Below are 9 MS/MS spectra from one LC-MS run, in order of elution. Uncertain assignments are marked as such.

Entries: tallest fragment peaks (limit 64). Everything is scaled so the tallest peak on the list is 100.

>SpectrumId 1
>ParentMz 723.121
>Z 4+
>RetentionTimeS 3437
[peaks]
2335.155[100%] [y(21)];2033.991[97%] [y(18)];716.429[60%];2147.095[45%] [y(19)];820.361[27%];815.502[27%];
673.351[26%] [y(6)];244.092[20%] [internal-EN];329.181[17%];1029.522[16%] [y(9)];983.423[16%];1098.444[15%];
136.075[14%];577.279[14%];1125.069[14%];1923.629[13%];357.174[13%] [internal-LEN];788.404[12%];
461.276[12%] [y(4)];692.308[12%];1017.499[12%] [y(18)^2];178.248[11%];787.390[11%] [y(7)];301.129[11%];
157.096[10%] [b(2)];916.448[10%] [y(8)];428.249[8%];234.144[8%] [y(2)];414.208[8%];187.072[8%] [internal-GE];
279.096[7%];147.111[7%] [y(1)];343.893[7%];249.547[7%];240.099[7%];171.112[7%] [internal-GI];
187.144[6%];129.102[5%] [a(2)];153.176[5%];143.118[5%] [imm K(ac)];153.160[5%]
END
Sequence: VGEGIVSTIGSSK(+42.01)HHTEVLENPDNISK
Conf.: 0.35

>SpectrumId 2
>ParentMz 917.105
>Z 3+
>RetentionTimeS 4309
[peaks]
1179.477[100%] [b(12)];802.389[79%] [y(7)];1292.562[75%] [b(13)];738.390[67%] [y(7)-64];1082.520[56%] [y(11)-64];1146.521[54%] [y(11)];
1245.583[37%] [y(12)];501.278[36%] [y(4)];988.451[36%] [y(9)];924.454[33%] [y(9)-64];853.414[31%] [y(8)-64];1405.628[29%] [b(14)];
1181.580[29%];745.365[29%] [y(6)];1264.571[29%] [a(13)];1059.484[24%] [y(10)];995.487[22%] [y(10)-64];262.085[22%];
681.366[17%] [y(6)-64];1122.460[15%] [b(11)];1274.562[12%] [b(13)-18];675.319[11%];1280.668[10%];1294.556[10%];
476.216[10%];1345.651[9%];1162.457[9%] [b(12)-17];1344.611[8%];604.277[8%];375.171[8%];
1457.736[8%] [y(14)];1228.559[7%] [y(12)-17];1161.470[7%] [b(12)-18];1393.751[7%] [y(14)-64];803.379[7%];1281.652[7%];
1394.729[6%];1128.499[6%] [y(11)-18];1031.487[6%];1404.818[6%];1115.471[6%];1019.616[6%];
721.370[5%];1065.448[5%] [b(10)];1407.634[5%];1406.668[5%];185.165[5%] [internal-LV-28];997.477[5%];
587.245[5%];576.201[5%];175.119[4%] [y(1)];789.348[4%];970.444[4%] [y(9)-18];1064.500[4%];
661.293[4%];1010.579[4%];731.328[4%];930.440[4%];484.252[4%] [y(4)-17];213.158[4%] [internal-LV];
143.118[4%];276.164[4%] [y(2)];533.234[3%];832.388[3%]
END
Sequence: NMITGAAQM(+31.99)DGGILVVSAADGPM(+15.99)PQTR
Conf.: 0.45
Not ruled out: NM(+31.99)ITGAAQMDGGILVVSAADGPM(+15.99)PQTR, 0.35
Same sequence; the site is what is uncertain.

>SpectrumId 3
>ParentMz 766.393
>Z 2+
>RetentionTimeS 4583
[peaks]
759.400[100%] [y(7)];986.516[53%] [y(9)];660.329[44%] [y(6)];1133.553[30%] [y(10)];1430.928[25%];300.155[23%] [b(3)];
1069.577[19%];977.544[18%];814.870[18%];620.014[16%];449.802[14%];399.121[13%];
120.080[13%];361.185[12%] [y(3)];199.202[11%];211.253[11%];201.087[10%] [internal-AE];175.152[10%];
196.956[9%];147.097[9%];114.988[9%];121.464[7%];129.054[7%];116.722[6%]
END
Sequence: VAEVM(+15.99)NIVGEIEGR
Conf.: 0.90
Calculated mass: 1530.7712 Da
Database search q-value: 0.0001
Termini: one end was not made by the enzyme
Residues the ladder does not order: V1-E3, N6-I7, G9-I11, E12-R14

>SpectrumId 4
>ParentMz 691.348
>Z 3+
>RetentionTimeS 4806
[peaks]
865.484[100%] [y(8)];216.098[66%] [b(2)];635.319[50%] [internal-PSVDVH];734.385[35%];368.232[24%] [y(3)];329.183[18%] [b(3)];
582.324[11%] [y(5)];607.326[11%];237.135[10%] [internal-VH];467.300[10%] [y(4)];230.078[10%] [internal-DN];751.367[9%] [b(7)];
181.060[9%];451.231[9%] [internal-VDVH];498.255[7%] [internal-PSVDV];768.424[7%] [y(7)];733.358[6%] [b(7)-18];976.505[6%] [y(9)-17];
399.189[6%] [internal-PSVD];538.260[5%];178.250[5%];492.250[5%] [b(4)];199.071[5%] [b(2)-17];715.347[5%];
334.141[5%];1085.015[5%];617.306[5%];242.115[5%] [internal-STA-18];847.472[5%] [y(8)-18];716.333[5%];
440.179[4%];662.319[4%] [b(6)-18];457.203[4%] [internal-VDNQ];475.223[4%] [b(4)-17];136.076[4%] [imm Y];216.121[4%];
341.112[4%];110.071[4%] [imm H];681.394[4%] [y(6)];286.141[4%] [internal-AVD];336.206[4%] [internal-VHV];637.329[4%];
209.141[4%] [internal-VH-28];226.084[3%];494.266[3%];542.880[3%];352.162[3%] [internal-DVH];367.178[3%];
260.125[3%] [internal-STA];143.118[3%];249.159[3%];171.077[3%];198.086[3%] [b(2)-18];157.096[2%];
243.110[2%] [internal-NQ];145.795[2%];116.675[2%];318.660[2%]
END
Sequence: SQIYSTAVDNQPSVDVHVL
Conf.: 0.99
Calculated mass: 2071.0222 Da
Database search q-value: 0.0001
Termini: one end was not made by the enzyme
Residues the ladder does not order: S1-Q2, S5-A7, V8-Q11, H17-L19

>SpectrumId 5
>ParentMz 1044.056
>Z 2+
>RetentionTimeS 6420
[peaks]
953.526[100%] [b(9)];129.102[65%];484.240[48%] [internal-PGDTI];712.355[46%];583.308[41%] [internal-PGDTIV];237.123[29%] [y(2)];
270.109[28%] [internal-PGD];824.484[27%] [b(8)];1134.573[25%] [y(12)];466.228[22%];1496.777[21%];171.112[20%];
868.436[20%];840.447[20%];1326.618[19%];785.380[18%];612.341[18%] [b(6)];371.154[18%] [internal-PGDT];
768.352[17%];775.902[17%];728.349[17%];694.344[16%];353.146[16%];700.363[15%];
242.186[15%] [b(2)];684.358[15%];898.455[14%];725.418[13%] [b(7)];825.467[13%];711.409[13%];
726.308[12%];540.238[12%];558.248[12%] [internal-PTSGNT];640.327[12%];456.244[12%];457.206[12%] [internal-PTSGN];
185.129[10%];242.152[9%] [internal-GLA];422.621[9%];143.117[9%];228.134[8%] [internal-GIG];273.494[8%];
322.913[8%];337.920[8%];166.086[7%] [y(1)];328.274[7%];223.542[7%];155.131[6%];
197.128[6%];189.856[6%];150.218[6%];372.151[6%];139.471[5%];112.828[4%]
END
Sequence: IKPGDTIVEPTSGNTGIGLAF
Conf.: 0.90
Calculated mass: 2086.0946 Da
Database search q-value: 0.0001
Termini: one end was not made by the enzyme
Residues the ladder does not order: I1-K2, P3-T6, P10-L19

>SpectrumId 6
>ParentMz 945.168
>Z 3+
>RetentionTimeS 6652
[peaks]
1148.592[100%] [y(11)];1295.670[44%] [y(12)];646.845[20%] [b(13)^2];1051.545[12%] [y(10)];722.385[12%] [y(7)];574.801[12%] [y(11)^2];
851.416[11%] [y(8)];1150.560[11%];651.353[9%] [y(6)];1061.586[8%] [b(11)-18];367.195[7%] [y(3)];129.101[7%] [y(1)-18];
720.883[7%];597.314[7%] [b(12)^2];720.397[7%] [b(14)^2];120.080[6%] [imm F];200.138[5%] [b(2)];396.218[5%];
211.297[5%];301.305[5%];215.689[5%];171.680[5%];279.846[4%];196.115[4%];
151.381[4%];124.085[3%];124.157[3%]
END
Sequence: KAPGAK(+42.01)LQGDANVFVFPSLEAGNIGYK
Conf.: 0.20
Not ruled out: K(+42.01)APGAKLQGDANVFVFPSLEAGNIGYK, 0.05
Same sequence; the site is what is uncertain.

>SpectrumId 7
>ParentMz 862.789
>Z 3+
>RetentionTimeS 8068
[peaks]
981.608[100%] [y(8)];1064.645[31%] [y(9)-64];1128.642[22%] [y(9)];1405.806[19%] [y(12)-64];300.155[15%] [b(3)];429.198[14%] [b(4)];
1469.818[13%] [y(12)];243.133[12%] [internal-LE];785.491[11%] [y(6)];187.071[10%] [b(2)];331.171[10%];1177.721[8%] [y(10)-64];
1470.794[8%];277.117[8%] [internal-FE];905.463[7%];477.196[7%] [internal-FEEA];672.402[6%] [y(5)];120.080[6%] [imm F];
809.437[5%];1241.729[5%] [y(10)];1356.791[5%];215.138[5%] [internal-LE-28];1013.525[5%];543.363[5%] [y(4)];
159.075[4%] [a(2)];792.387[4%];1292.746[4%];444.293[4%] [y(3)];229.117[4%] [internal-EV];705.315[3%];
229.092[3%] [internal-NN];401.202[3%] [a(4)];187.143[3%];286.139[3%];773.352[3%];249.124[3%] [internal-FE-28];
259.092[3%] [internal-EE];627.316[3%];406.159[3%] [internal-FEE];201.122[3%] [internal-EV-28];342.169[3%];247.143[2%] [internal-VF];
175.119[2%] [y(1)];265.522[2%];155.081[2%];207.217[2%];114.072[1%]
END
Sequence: DALEVFEEAINNIM(+15.99)PVLEVK(+70.04)AR
Conf.: 0.90
Calculated mass: 2585.3411 Da
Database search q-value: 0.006
Residues the ladder does not order: D1-A2, V5-I10, P15-V16, K20-A21

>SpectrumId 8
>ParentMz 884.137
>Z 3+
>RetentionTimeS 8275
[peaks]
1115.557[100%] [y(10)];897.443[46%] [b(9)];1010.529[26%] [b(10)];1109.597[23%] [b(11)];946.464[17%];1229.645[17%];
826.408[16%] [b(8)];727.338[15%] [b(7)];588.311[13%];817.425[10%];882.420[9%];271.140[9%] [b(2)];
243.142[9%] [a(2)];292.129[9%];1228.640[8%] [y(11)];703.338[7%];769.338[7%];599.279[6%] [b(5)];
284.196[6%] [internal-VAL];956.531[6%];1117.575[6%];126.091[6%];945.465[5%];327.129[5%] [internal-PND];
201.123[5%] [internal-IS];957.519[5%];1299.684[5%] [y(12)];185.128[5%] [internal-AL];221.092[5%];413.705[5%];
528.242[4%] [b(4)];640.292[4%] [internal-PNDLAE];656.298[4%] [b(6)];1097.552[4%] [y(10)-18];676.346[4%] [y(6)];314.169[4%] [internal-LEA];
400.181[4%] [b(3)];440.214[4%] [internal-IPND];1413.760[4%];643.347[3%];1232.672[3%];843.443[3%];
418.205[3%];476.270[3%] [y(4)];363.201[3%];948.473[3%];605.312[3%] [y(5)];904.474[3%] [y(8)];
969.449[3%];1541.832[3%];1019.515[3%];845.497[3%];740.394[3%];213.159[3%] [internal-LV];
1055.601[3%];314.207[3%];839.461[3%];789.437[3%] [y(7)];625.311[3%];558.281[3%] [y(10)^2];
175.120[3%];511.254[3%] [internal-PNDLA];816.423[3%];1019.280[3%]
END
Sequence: (+57.02)-NVEQAGAVALVLEAIPNDLAEEISK
Conf.: 0.75

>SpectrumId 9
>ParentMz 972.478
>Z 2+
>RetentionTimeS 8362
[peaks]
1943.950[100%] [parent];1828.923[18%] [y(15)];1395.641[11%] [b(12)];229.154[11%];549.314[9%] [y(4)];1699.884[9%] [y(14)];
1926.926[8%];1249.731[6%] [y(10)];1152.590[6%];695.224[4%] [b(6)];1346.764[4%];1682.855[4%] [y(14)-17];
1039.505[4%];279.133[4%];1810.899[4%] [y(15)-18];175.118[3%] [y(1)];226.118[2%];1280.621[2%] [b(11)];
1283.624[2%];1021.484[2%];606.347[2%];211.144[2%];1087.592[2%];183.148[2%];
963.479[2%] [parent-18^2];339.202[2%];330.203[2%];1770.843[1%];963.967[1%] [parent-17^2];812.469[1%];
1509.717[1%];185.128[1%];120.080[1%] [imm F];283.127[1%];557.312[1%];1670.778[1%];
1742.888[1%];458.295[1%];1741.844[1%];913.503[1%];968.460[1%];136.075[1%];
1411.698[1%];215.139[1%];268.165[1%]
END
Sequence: DEQGQDVLLFIDNIFR and a sodium ion in place of a proton (+21.982 Da), position not fixed by the fragments
Conf.: 0.40

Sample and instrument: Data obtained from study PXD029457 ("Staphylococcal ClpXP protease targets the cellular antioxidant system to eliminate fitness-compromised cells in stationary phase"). The biological material was derived from Staphylococcus aureus. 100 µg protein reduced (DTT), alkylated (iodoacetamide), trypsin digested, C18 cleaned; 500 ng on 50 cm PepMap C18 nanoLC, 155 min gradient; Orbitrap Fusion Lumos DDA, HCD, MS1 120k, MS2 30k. The digest was prepared with trypsin. Measured on Orbitrap Fusion Lumos.